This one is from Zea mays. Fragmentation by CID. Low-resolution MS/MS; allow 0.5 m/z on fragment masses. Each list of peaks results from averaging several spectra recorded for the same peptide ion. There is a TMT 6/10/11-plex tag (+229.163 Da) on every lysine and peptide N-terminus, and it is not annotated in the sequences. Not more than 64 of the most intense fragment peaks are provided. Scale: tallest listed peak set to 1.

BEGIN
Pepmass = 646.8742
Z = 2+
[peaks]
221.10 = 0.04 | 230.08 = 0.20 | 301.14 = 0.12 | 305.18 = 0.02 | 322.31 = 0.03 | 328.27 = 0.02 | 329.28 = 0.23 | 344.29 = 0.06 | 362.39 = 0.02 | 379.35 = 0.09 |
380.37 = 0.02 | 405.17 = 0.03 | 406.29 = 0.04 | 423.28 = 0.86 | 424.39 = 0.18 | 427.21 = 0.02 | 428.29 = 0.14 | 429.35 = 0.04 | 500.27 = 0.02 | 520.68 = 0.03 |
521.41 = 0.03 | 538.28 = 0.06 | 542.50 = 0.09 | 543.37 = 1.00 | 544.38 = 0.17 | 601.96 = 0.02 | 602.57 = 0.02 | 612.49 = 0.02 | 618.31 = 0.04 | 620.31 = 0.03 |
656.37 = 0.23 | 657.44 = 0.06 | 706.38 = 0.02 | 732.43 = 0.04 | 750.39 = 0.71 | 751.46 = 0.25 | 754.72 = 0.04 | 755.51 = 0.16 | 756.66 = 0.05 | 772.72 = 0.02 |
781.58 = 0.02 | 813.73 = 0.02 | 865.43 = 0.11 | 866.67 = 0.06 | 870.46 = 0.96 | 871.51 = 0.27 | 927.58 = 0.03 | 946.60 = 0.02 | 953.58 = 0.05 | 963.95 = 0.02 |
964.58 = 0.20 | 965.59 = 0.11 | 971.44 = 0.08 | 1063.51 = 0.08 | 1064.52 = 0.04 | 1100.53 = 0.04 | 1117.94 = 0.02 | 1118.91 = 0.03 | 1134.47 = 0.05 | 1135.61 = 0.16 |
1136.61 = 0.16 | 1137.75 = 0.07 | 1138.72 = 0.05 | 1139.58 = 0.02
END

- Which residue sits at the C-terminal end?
  The residue is arginine (R).

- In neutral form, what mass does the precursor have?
  Applying (m/z − 1.00728) × 2 yields 1291.734 Da.

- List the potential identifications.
  VVDIVDTFR
Assignment confidence: almost certain, 99%
Other contenders: n/a

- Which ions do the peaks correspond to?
  a1 at 301.14; y2-NH3 at 305.18; y2 at 322.31; b1 at 329.28; y3-H2O at 405.17; y3-NH3 at 406.29; y3 at 423.28; y3 isotope at 424.39; b2 at 428.29; b2 isotope at 429.35; y4 at 538.28; b3 at 543.37; b3 isotope at 544.38; y5-NH3 at 620.31; b4 at 656.37; b4 isotope at 657.44; y6-H2O at 732.43; y6 at 750.39; y6 isotope at 751.46; b5 at 755.51; b5 isotope at 756.66; y7 at 865.43; b6 at 870.46; b6 isotope at 871.51; b7-H2O at 953.58; y8 at 964.58; y8 isotope at 965.59; b7 at 971.44; b8-H2O at 1100.53